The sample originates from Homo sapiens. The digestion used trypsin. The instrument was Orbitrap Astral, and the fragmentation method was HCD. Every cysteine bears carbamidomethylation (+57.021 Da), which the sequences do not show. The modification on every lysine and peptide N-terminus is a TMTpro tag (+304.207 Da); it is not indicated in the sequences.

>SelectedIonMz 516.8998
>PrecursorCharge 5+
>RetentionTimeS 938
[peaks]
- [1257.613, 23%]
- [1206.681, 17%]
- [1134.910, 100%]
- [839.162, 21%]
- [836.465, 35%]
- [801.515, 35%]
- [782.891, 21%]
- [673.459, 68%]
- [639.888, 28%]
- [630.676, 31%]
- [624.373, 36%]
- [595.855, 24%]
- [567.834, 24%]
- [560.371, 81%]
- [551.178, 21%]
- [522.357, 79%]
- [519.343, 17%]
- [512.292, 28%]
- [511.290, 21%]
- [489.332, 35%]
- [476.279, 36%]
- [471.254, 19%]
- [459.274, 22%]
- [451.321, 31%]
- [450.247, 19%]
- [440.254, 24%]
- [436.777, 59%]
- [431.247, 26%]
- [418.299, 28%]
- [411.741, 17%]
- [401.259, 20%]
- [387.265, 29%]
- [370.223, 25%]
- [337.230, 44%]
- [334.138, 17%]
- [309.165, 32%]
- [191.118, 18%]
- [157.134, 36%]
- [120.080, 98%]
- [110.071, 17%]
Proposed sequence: IAALQAFADQLIAAGHYAK
Assignment confidence: almost certain, 99%
Elemental formula: C107[13C]14H192N26[15N]4O31
Monoisotopic mass: 2579.4721 Da
Share of listed intensity explained: 46%
Bonds covered: 13 of 18
Source protein: Spectrin alpha chain, non-erythrocytic 1 (SPTAN1, Q13813)
Residues: 1501-1519
Protein's organism: Homo sapiens
Neutral mass: 2579.463 Da
Stretches of unproven order: A6-D9, H16-Y17
Identified fragments: 451.32 -> y1, 522.36 -> y2, 411.74 -> y4^2, 440.25 -> y5^2, 511.29 -> y7^2, 567.83 -> y8^2, 624.37 -> y9^2, 459.27 -> y10^3, 418.30 -> b1, 489.33 -> b2, 560.37 -> b3, 673.46 -> b4, 801.52 -> b5, 334.14 -> internal-FAD, 110.07 -> Imm-H, 120.08 -> Imm-F